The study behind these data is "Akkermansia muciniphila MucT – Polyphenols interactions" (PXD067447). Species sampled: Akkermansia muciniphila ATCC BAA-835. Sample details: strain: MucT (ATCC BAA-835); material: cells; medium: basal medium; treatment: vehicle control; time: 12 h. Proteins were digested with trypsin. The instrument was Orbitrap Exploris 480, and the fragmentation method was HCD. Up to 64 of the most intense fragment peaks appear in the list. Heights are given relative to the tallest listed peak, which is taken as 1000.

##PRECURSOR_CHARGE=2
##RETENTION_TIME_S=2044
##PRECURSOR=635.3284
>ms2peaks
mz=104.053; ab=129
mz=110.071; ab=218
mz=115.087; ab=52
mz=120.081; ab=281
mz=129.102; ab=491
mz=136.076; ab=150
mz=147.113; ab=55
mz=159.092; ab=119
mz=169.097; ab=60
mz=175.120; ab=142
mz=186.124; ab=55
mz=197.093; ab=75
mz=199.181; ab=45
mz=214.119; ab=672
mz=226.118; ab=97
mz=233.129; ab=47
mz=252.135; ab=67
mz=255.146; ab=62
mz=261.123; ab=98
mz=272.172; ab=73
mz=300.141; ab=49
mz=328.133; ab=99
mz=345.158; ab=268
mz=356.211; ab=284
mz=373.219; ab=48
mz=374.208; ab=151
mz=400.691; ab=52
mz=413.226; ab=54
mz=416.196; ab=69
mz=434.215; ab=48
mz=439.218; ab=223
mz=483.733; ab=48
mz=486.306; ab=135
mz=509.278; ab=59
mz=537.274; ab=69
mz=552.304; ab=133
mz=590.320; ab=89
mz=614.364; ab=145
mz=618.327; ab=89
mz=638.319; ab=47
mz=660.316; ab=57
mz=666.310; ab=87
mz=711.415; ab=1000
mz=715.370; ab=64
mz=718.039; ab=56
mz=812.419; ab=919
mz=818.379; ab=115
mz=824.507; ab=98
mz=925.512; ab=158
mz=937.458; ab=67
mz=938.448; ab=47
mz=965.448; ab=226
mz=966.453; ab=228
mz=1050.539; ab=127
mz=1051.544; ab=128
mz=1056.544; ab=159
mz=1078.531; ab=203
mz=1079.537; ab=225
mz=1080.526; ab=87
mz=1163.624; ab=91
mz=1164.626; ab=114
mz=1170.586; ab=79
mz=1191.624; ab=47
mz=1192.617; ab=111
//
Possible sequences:
- VNMLPYLYEK (confidence 90%)
Formula: C60H92N12O16S
Theoretical neutral mass: 1268.6475 Da
Intensity explained: 40%
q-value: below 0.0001
From protein: Rad50/SbcC-type AAA domain-containing protein (Amuc_0328, B2UMW2)
Position in protein: 154-163
Protein's organism: Akkermansia muciniphila
Precursor neutral mass: 1268.642 Da
Fragment assignments:
- immonium M, 104.053
- y1-H2O, 129.102
- immonium Y, 136.076
- y1, 147.113
- a2, 186.124
- b2-NH3, 197.093
- b2, 214.119
- b3-NH3, 328.133
- b3, 345.158
- internal LPY, 374.208
- y3, 439.218
- internal PYLY, 537.274
- y4, 552.304
- internal PYLYE, 666.310
- y5, 715.370
- y6, 812.419
- y8, 1056.544
- y9, 1170.586
Apparently also in the isolation window: YRNPETGFLLPQLTPR (3+), giving y1 175.120, y2 272.172, y3 373.219, b3 434.215, y4 486.306, y5 614.364, y6 711.415, b7 818.379, b8 965.448, b9 1078.531, b10 1191.624